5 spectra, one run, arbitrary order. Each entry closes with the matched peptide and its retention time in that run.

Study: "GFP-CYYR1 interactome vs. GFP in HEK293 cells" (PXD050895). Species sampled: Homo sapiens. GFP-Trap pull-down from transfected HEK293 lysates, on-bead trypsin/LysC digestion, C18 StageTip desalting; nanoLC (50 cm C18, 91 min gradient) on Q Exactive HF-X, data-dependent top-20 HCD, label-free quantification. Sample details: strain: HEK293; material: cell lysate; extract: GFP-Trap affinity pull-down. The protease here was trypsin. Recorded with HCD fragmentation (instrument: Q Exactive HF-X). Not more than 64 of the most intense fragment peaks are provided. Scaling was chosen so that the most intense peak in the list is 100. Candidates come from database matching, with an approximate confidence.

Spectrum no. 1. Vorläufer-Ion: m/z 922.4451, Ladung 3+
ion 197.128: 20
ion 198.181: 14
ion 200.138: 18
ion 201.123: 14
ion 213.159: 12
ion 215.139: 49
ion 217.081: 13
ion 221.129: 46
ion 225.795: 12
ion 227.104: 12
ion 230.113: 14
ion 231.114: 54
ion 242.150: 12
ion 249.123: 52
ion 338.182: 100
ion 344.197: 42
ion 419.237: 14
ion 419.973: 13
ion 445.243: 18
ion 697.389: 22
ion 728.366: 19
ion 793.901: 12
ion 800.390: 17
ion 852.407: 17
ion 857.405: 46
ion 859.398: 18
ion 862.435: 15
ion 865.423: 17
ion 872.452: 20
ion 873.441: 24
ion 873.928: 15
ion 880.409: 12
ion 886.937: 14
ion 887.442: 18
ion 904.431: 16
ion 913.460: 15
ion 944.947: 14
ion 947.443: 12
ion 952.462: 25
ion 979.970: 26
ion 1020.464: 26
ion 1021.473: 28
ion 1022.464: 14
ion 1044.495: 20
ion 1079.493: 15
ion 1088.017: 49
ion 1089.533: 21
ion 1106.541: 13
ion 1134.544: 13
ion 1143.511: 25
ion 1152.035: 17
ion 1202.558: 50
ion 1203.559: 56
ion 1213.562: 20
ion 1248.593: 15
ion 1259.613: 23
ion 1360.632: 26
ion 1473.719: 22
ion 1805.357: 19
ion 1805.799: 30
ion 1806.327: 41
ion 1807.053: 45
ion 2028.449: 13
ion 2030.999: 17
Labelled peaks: y2 +YR = 338.182, y3++ +D = 227.104, y5 +FK = 728.366, y6 +H = 865.423, y7 +S = 952.462, y9 +NF = 1213.562, y10 +F = 1360.632, y11 +L = 1473.719, y12++ +I = 793.901, y14++ +AD = 886.937, y16++ +AD = 979.970, y17++ +E = 1044.495, y18++ +S = 1088.017, y19++ +Q = 1152.035, y20++ +T = 1202.558, b2 +FT = 249.123, y18-NH3++ = 1079.493, y19-NH3++ = 1143.511, b2-H2O = 231.114, b3-H2O = 344.197, b4-H2O = 445.243, a2 = 221.129, internal-TL-H2O = 197.128, internal-TL = 215.139, internal-SE = 217.081, internal-TQ = 230.113, y14++ isotope = 887.442
Putative IDs: {"FTLTQSEADADILFNFSHFKDYR": "99%"}
Eluted at 83.9 min

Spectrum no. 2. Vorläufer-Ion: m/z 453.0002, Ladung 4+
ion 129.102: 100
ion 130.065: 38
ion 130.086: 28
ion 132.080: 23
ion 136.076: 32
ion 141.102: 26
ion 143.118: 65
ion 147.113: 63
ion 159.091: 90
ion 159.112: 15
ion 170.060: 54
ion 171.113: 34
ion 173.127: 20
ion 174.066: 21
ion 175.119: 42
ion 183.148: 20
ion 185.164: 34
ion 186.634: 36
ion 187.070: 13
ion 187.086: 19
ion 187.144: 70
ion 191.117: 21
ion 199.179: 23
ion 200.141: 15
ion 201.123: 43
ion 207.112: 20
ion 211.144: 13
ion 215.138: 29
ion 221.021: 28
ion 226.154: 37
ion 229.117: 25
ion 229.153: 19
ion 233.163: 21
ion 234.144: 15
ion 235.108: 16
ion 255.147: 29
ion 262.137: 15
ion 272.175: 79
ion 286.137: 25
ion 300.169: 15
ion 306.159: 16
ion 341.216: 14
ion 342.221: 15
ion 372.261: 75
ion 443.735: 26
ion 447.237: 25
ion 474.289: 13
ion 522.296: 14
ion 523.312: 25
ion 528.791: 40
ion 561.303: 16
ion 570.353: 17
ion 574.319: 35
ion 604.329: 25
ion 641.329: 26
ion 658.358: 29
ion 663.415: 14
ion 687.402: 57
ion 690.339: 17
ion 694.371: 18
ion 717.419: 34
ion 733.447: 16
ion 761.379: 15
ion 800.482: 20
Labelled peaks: y1 +K = 147.113, y3 +PK = 372.261, y3++ = 186.634, y5 +SD = 574.319, y6 +L = 687.402, y7 +I = 800.482, b5 = 561.303, b6 +E = 690.339, b7 +A = 761.379, y1-H2O = 129.102, y1-NH3 = 130.086, y13-NH3++ = 694.371
Putative IDs: {"FKEVGEAFTILSDPKK": "99%"}
Eluted at 54.5 min

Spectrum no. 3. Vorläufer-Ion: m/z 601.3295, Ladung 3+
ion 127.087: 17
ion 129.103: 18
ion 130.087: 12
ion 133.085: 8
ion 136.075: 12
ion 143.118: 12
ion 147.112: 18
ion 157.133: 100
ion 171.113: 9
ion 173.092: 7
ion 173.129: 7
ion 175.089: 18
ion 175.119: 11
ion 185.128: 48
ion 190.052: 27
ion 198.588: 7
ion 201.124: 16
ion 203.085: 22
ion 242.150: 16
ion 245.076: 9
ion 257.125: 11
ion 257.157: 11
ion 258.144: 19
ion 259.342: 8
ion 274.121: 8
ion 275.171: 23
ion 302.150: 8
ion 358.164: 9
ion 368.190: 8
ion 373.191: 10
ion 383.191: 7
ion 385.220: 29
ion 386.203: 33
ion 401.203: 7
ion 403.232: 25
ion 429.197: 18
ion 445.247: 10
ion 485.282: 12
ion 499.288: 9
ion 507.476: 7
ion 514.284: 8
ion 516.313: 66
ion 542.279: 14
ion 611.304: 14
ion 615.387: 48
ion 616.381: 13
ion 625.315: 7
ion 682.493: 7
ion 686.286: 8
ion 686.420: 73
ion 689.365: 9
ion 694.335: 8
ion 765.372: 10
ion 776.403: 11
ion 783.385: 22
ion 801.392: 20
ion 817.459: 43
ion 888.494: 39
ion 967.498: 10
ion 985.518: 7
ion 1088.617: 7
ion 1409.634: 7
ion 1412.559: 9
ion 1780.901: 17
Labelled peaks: y1 +K = 147.112, y2 +Q = 275.171, y3 +Q = 403.232, y4 +I = 516.313, y5 +V = 615.387, y6 +A = 686.420, y7 +M = 817.459, y8 +A = 888.494, y10 +SI = 1088.617, b2 +AL = 185.128, b4 +ED = 429.197, b5 +I = 542.279, b8 +TAS = 801.392, b10 +IA = 985.518, y1-H2O = 129.103, y1-NH3 = 130.087, y2-NH3 = 258.144, y3-H2O = 385.220, y3-NH3 = 386.203, y4-NH3 = 499.288, b6-H2O = 625.315, b8-H2O = 783.385, b10-H2O = 967.498, a2 = 157.133, a4 = 401.203, a5 = 514.284, internal-AV-CO = 143.118, internal-AV = 171.113, internal-TA = 173.092, internal-SI-CO = 173.129, internal-AM-CO = 175.089, internal-SI = 201.124, internal-AM = 203.085, internal-IQ = 242.150, internal-ED = 245.076, internal-QQ = 257.125, internal-AMA = 274.121, internal-MAV = 302.150, internal-AMAV = 373.191
Putative IDs: {"ALEDITASIAMAVIQQK": "99%"}
Eluted at 98.2 min

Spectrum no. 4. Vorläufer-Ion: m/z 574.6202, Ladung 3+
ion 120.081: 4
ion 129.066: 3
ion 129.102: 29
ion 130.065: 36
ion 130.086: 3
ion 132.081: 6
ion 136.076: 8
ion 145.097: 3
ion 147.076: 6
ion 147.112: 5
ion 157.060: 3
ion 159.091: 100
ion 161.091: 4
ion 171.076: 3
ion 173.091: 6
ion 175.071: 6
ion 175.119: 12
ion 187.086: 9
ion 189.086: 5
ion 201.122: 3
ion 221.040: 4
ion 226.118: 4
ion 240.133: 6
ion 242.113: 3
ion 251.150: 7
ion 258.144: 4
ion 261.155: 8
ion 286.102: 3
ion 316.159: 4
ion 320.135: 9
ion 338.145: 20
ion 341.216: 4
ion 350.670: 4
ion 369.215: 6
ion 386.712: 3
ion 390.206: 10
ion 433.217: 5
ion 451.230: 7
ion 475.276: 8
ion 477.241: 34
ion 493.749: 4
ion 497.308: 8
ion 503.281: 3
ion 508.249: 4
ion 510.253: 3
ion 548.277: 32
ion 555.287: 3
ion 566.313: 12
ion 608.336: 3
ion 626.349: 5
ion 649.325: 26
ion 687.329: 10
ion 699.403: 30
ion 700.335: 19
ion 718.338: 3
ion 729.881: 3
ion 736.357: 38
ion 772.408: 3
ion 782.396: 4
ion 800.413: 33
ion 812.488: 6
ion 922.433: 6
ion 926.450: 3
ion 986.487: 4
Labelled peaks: y1 +R = 175.119, y3 +SQ = 390.206, y4 +S = 477.241, y5 +A = 548.277, y6 +T = 649.325, y7 +S = 736.357, y8 +W = 922.433, b2 +SS = 175.071, b7 = 687.329, b8 +L = 800.413, b9 +W = 986.487, b9++ = 493.749, y6-H2O++ = 316.159, y7-H2O = 718.338, b2-H2O = 157.060, b3-H2O = 286.102, b8-H2O = 782.396, a2 = 147.076, internal-TA-CO = 145.097, internal-ST-CO = 161.091, internal-ST-H2O = 171.076, internal-TA = 173.091, internal-ST = 189.086, internal-EK-H2O = 240.133, internal-EK = 258.144, internal-PTGL = 369.215, internal-PTGLW = 555.287, imm(W) = 159.091
Putative IDs: {"SSEKPTGLWSTASSQR": "99%"}
Eluted at 34.7 min

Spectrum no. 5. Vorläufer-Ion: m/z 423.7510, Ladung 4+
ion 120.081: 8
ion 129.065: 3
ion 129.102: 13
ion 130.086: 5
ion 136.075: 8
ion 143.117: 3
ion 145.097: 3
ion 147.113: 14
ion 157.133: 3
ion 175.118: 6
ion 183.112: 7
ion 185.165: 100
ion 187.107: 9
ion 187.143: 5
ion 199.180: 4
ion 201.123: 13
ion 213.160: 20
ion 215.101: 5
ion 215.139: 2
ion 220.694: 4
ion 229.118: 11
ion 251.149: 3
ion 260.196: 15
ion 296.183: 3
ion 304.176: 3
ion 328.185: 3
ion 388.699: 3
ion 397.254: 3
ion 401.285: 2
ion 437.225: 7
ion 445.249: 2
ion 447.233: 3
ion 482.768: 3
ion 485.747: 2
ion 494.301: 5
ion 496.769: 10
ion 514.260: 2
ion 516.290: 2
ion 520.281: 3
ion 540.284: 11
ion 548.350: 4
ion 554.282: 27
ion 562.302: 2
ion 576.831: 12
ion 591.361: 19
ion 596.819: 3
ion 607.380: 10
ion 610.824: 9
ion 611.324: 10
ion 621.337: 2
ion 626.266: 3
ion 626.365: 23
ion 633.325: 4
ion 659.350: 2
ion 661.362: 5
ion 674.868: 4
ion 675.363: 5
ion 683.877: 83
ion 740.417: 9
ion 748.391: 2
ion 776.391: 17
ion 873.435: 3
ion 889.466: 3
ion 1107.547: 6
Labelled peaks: y1 +K = 147.113, y2 +I = 260.196, y3 +H = 397.254, y4 +P = 494.301, y5 +P = 591.361, y5++ = 296.183, y8++ +RYE = 520.281, y9++ +I = 576.831, y10++ +V = 626.365, y11++ +D = 683.877, y12++ +I = 740.417, b2 +LV = 213.160, y1-H2O = 129.102, y1-NH3 = 130.086, y11-H2O++ = 674.868, y11-NH3++ = 675.363, a2 = 185.165, internal-DV-CO = 187.107, internal-ID-CO = 201.123, internal-DV = 215.101, internal-ID = 229.118, internal-HI = 251.149, internal-VID = 328.185, imm(Y) = 136.075
Putative IDs: {"LVIDVIRYEPPHIK": "99%"}
Eluted at 60.3 min